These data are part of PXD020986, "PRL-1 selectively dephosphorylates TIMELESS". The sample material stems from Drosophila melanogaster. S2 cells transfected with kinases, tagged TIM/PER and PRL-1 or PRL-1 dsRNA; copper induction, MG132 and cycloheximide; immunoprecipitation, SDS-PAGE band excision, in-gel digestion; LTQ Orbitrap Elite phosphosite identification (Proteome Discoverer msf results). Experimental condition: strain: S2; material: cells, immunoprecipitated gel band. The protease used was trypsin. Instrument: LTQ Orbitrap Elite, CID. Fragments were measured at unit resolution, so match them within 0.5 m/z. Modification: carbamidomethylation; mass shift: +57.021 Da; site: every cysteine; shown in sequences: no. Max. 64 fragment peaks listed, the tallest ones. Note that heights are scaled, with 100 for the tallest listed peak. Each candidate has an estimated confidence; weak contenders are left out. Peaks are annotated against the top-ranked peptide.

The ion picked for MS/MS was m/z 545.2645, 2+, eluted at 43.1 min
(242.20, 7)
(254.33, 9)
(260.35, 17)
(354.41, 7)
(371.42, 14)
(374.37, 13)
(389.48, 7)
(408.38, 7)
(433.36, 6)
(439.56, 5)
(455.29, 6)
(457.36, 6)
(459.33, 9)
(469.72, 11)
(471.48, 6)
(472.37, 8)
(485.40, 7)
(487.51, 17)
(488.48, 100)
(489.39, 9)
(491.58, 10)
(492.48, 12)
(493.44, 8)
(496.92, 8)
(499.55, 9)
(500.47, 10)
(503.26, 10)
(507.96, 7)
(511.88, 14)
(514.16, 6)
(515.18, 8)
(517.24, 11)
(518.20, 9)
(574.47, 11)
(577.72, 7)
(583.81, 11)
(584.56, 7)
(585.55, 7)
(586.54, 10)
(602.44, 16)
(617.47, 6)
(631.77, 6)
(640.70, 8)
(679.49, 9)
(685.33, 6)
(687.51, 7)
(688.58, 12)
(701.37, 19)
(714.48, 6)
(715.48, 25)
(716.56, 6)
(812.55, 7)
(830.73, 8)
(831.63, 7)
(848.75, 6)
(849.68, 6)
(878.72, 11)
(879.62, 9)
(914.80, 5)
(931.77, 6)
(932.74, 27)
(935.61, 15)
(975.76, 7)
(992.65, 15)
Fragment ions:
- 260.35: y2
- 389.48: y3
- 617.47: y5
- 688.58: y6
- 935.61: y8
- 992.65: y9
- 496.92: y9²⁺
- 242.20: b3
- 586.54: b6
- 701.37: b7
- 371.42: y3-H2O
- 455.29: b5-H2O
- 812.55: b8-H2O
- 374.37: a4
Rank 1: PGSCALDEIK (99%)
Chemical formula: C45H76N12O17S
Explained intensity: 22%
Bonds covered: 8 of 9
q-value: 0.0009
Order taken from the database: I9-K10